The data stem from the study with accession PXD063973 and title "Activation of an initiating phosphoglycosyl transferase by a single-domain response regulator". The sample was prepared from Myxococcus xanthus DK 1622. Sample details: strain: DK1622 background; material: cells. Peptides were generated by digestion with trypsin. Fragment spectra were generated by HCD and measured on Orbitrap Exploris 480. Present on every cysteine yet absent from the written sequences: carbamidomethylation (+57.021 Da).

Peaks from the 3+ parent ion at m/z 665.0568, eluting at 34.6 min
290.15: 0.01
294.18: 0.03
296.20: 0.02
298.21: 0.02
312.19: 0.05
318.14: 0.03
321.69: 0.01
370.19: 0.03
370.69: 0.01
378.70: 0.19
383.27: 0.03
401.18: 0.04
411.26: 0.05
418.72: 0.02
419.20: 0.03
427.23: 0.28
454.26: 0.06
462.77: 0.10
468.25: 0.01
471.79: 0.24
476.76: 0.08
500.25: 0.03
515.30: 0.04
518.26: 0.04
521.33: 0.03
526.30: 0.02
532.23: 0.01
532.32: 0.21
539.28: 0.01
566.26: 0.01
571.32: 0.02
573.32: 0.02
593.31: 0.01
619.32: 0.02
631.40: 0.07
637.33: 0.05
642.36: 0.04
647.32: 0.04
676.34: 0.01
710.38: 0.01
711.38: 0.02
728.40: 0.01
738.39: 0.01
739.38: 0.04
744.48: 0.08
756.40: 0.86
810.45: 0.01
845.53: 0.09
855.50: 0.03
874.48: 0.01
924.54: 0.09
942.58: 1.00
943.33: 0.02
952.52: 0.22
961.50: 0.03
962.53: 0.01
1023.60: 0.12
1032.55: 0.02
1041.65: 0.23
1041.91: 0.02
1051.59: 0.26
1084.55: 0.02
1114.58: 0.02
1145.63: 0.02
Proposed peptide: VRVSEANPVVPTLVPLFR
Probability correct: 99%
Close rivals: none
Modified residues: none; Formula: C92H153N25O24; Bonds covered: 10 of 17; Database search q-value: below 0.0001
Peak assignments: 294.18 -> PTL-H2O internal, 296.20 -> PVV internal, 312.19 -> PTL internal, 321.69 -> b6++, 370.19 -> b7-NH3++, 378.70 -> b7++, 411.26 -> VPTL internal, 418.72 -> b8-NH3++, 427.23 -> b8++, 468.25 -> b9-NH3++, 471.79 -> y8++, 476.76 -> b9++, 515.30 -> y4-NH3, 521.33 -> y9++, 526.30 -> b10++, 532.32 -> y4, 571.32 -> b5, 631.40 -> y5, 642.36 -> b6, 738.39 -> b7-H2O, 739.38 -> b7-NH3, 744.48 -> y6, 756.40 -> b7, 845.53 -> y7, 942.58 -> y8, 952.52 -> b9, 1023.60 -> a10, 1041.65 -> y9, 1051.59 -> b10